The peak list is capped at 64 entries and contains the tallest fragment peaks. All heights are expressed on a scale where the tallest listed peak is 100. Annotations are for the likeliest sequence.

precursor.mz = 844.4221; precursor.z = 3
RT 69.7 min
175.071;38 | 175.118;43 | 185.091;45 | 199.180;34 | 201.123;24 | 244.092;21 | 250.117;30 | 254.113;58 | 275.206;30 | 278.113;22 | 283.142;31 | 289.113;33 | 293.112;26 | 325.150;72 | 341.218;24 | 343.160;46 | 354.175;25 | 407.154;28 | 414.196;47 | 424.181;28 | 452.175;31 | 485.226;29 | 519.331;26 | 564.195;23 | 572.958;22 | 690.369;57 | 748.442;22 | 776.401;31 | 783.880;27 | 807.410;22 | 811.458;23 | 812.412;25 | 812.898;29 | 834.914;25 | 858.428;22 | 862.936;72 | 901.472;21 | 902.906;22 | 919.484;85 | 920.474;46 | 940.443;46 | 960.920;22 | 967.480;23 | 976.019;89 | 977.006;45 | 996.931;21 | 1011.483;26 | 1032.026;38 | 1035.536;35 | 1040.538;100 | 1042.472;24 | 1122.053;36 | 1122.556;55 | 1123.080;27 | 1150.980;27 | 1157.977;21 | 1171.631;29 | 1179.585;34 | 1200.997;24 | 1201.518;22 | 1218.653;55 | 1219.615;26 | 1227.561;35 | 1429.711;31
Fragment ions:
- y2, 275.206
- y4, 519.331
- y14 2+, 812.412
- y15 2+, 862.936
- y16 2+, 919.484
- y17 2+, 976.019
- y18 2+, 1040.538
- b2, 175.071
- b3, 289.113
- b4, 452.175
- y18-NH3 2+, 1032.026
- b5-NH3, 564.195
- a4, 424.181
- int. NYE, 407.154
Rank 1: SSNYEIITGHEEGYFTAIMLKK, probability 0.90
Molecular formula: C114H175N27O36S | Calculated mass: 2530.2414 Da | Explained intensity: 29% | Backbone bonds with an ion: 9 of 21 | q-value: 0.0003 | From protein: Tyrosyl-DNA phosphodiesterase 2 (TDP2, O95551) | Position in protein: 165-186 | Organism: Homo sapiens | Stretches of unproven order: G9-I18, M19-L20

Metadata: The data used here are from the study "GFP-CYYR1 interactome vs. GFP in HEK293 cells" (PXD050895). Organism of origin: Homo sapiens. Conditions of this sample: strain: HEK293; material: cell lysate; extract: GFP-Trap affinity pull-down. The protease here was trypsin. Spectra were acquired by HCD fragmentation; the instrument was Q Exactive HF-X.